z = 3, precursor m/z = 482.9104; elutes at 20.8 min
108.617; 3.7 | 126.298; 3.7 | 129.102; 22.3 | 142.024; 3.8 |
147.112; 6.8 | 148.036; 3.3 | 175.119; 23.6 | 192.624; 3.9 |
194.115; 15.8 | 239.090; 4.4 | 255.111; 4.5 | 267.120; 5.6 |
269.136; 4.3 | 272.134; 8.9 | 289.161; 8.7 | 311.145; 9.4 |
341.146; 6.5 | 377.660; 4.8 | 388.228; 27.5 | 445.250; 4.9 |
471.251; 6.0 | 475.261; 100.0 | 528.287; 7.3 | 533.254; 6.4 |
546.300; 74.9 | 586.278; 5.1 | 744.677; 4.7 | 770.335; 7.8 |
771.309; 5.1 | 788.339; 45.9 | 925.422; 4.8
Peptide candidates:
#1 NDKLDSDLASVNR - near certain
PTMs: none | Formula: C58H99N19O24 | Theoretical neutral mass: 1445.7110 Da | Bond coverage: 8 of 12 | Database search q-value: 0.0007 | Measured neutral mass: 1445.709 Da
Ions assigned:
108.617; 3.7 <n/a> | 126.298; 3.7 <n/a> | 129.102; 22.3 <n/a> | 142.024; 3.8 <n/a> |
147.112; 6.8 <n/a> | 148.036; 3.3 <n/a> | 175.119; 23.6 <y1> | 192.624; 3.9 <n/a> |
194.115; 15.8 <n/a> | 239.090; 4.4 <n/a> | 255.111; 4.5 <n/a> | 267.120; 5.6 <n/a> |
269.136; 4.3 <n/a> | 272.134; 8.9 <y2-17> | 289.161; 8.7 <y2> | 311.145; 9.4 <n/a> |
341.146; 6.5 <b3-17> | 377.660; 4.8 <n/a> | 388.228; 27.5 <y3> | 445.250; 4.9 <n/a> |
471.251; 6.0 <b4> | 475.261; 100.0 <y4> | 528.287; 7.3 <y5-18> | 533.254; 6.4 <n/a> |
546.300; 74.9 <y5> | 586.278; 5.1 <b5> | 744.677; 4.7 <n/a> | 770.335; 7.8 <b7-18> |
771.309; 5.1 <b7-17> | 788.339; 45.9 <b7> | 925.422; 4.8 <n/a>

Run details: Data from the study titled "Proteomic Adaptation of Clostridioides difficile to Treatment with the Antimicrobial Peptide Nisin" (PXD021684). Sample source (organism): Clostridioides difficile 630. Conditions of this sample: strain: 630Δerm; genotype: wild type; material: cells; medium: brain heart infusion; treatment: none (control, before nisin); time: 0 min; extract: membrane fraction; method: Q Exactive, top10 DDA. Proteolytic enzyme: trypsin. The method of fragmentation was HCD.